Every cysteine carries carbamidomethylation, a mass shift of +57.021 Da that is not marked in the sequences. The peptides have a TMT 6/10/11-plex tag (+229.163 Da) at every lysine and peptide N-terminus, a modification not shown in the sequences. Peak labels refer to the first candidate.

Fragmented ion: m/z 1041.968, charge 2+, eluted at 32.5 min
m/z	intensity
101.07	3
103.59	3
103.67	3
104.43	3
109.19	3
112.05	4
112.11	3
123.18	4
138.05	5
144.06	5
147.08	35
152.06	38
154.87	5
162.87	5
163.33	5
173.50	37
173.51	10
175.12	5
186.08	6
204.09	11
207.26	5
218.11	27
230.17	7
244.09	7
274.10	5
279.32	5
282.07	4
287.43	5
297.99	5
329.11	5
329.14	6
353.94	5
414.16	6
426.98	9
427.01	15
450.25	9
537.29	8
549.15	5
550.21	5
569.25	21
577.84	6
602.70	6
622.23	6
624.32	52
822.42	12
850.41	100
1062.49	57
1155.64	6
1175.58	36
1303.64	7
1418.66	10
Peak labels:
147.08,y1
218.11,y2
450.25,b2
537.29,b3
624.32,b4
850.41,b6
1062.49,b8
1175.58,b9
1303.64,b10
1418.66,b11
329.14,y3-H2O
822.42,a6
244.09,int. QD
274.10,int. GSE
569.25,int. PDIQD
101.07,immonium Q
230.17,cleaved tag
Suggested sequence: GYSSPEPDIQDSSGSEAQ
Chance of being right: 0.99
Modified residues: only the fixed ones
Calculated mass: 2081.9228 Da
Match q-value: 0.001
Protein's organism: Homo sapiens
Precursor neutral mass: 2081.921 Da
Specificity: one end was not made by the enzyme
Order not fixed by the main ion series: G1-Y2, P5-E6, P7-D8, S12-E16

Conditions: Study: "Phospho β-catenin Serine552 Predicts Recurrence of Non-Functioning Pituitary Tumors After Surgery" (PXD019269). The sample material stems from Homo sapiens. SDS lysis of frozen tumour tissue, pooling per subgroup, trypsin digestion, TMT 4-plex labelling, basic pH RP fractionation into 12 fractions, TiO2 phosphopeptide enrichment; nanoLC-MS/MS on Orbitrap Fusion/Velos, HCD, data-dependent. Sample details: material: pituitary tumour tissue; clinical group: non-functioning pituitary tumour; extract: TiO2 phosphopeptide enrichment; tmt channels: non-invasive/non-recurrent (126), invasive (127, 129), recurrent (130); fraction: bRPLC fraction 4. Proteins were cut into peptides with trypsin. Dissociation method: HCD.